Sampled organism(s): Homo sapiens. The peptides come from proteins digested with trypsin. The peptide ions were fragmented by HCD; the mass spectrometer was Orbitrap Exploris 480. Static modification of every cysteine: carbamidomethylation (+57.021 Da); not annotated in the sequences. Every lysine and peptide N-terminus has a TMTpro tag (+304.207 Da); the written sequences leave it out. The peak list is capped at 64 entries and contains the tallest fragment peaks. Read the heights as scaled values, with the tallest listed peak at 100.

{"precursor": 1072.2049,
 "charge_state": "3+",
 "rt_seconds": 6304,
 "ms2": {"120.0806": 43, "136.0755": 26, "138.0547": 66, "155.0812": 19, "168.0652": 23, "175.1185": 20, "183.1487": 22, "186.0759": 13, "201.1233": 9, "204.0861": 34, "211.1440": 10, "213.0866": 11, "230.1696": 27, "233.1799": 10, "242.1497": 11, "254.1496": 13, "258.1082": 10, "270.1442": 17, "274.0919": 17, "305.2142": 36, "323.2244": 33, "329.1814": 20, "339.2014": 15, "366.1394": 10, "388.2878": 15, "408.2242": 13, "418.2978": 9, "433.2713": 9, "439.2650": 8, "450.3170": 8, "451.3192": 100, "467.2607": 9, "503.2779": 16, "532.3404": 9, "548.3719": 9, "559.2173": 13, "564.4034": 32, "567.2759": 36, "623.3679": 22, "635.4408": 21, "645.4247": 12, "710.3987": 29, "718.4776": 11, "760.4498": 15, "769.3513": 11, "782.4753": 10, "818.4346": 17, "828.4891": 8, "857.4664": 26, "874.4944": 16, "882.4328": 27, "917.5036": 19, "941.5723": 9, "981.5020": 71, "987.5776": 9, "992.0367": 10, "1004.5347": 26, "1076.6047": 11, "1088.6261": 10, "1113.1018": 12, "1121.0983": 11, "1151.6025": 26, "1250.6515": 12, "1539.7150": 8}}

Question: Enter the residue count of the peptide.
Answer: Length: 22 residues.

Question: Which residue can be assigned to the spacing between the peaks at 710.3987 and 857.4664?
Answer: Observed difference: 147.0677. Matching residue: phenylalanine (F). Residue mass: 147.0684.

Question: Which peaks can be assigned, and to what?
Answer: 451.3192 (y(1)) | 623.3679 (y(3)) | 710.3987 (y(4)) | 857.4664 (y(5)) | 1004.5347 (y(6)) | 1151.6025 (y(7)) | 567.2759 (b(2)) | 769.3513 (b(3)) | 882.4328 (b(4)) | 981.5020 (b(5)) | 1539.7150 (b(10)) | 503.2779 (b(2)-CH4SO) | 818.4346 (b(4)-CH4SO) | 917.5036 (b(5)-CH4SO) | 270.1442 (internal PAT) | 329.1814 (internal IQS) | 339.2014 (internal PIQ) | 559.2173 (internal PATCE) | 120.0806 (F immonium) | 305.2142 (tag ion)

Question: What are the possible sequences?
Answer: M(+15.99)DW(+15.99)LVPATCEPIQSVFFFSGDK
ID confidence: 90%